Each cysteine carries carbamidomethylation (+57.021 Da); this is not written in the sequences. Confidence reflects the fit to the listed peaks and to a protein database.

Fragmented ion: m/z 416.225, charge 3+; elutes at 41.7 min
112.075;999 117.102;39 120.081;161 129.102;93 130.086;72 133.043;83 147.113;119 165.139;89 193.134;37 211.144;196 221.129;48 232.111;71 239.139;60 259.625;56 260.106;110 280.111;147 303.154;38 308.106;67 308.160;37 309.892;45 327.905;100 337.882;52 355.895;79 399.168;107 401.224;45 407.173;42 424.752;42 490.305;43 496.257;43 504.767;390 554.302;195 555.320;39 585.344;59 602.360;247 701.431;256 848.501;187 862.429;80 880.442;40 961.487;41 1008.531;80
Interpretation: [Acetyl]-PVCFVGRLEK - 99%
Modified residues: acetylation on the N-terminus; Bond coverage: 6 of 9
What each peak is:
ion	m/z
y1	147.113
y5	602.360
y6	701.431
y7	848.501
y7++	424.752
y8	1008.531
y8++	504.767
y9++	554.302
b2	239.139
b3	399.168
y1-H2O	129.102
y1-NH3	130.086
y8-NH3++	496.257
b2-H2O	221.129
a1	112.075
a2	211.144
internal VC-CO	232.111
internal VC	260.106
internal CF-CO	280.111
internal CF	308.106
internal VCF	407.173
imm F	120.081
imm C(cam)	133.043

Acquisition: The sample was taken from Homo sapiens. Digested with trypsin. The technique used to fragment the peptides was HCD.